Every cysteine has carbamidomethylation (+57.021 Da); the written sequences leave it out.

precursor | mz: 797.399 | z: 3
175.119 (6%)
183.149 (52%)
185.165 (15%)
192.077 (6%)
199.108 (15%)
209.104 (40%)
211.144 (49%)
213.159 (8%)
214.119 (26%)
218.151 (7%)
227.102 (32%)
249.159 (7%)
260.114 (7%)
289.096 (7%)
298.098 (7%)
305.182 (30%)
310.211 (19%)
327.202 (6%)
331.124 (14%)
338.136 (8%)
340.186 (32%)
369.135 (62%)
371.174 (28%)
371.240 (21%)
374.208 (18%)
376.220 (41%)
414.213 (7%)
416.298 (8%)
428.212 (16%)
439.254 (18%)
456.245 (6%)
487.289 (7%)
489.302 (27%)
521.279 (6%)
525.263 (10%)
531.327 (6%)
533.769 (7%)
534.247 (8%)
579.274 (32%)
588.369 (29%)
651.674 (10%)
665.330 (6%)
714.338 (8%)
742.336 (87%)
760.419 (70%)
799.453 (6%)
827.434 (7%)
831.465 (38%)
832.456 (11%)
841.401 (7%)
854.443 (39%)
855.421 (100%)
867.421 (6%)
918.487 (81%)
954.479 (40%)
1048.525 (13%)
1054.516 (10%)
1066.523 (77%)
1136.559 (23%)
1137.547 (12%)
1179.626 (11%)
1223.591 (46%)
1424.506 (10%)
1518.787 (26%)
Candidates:
1) AHCPIYLVNVSSMSAGDVLASAK (99%)
Modifications: only the fixed ones
Monoisotopic mass: 2389.1770 Da
Intensity explained: 68%
Backbone bonds with an ion: 17 of 22
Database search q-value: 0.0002
Neutral mass: 2389.175 Da
Explained peaks:
175.119 (6%) [?]
183.149 (52%) [int. PI-CO]
185.165 (15%) [int. LV-CO]
192.077 (6%) [?]
199.108 (15%) [?]
209.104 (40%) [b2+]
211.144 (49%) [int. PI]
213.159 (8%) [int. LV]
214.119 (26%) [int. VN]
218.151 (7%) [y2+]
227.102 (32%) [?]
249.159 (7%) [?]
260.114 (7%) [?]
289.096 (7%) [?]
298.098 (7%) [int. HC]
305.182 (30%) [y3+]
310.211 (19%) [?]
327.202 (6%) [int. LVN]
331.124 (14%) [int. SAGD]
338.136 (8%) [?]
340.186 (32%) [?]
369.135 (62%) [b3+]
371.174 (28%) [int. CPI]
371.240 (21%) [?]
374.208 (18%) [int. PIY]
376.220 (41%) [y4+]
414.213 (7%) [?]
416.298 (8%) [?]
428.212 (16%) [b7++]
439.254 (18%) [?]
456.245 (6%) [?]
487.289 (7%) [int. PIYL]
489.302 (27%) [y5+]
521.279 (6%) [?]
525.263 (10%) [y11++]
531.327 (6%) [?]
533.769 (7%) [?]
534.247 (8%) [?]
579.274 (32%) [b5+]
588.369 (29%) [y6+]
651.674 (10%) [?]
665.330 (6%) [?]
714.338 (8%) [a6+]
742.336 (87%) [b6+]
760.419 (70%) [y8+]
799.453 (6%) [?]
827.434 (7%) [?]
831.465 (38%) [y9+]
832.456 (11%) [?]
841.401 (7%) [?]
854.443 (39%) [?]
855.421 (100%) [b7+]
867.421 (6%) [?]
918.487 (81%) [y10+]
954.479 (40%) [b8+]
1048.525 (13%) [?]
1054.516 (10%) [?]
1066.523 (77%) [?]
1136.559 (23%) [y12+]
1137.547 (12%) [?]
1179.626 (11%) [?]
1223.591 (46%) [y13+]
1424.506 (10%) [?]
1518.787 (26%) [?]

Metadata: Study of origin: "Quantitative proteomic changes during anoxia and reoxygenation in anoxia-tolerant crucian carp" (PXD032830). Recorded for this sample: organism: Carassius carassius. Proteins were digested with trypsin. Instrument of acquisition: Q Exactive.